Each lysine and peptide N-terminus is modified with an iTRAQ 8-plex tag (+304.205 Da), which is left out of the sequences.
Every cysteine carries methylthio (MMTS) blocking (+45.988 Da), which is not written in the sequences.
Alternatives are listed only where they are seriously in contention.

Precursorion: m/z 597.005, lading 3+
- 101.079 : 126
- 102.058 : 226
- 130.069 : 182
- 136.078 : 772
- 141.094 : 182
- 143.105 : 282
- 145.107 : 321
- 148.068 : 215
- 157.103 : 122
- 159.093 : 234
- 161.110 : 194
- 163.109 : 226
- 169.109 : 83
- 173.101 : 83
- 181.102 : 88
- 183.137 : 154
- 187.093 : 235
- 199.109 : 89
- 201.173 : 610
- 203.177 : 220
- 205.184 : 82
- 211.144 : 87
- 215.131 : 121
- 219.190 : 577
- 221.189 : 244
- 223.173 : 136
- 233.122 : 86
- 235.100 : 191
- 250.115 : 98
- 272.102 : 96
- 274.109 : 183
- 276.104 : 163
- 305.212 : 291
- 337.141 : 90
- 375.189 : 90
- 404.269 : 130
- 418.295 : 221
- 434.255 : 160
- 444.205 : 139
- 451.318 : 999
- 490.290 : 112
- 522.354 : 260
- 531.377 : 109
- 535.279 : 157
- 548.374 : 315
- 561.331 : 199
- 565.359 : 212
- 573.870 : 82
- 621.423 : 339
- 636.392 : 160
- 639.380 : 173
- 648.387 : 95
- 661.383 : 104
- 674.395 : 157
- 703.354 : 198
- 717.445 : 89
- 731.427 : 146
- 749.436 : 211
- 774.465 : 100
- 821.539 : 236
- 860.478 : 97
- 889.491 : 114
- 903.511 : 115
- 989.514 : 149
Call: LIADGEASYNK
Probability correct: 99%
Not ruled out: none in contention
Modifications: only the fixed ones; Formula: C65[13C]14H129N19[15N]2O25; Monoisotopic mass: 1787.9879 Da; Share of listed intensity explained: 23%; Bonds covered: 7 of 10; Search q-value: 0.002
Interpreted peaks:
y1+ 451.318
immonium Y 136.078
cleaved tag 305.212
b1+ 418.295
y2+ 565.359
b6+ 903.511
b2+ 531.377
b5+ 774.465
b4+ 717.445

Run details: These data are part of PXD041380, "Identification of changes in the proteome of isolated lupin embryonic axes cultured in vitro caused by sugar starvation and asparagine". The study covers Lupinus albus and Lupinus mutabilis. Peptides were produced with trypsin as the protease. The mass spectrometer used for acquisition was Q Exactive.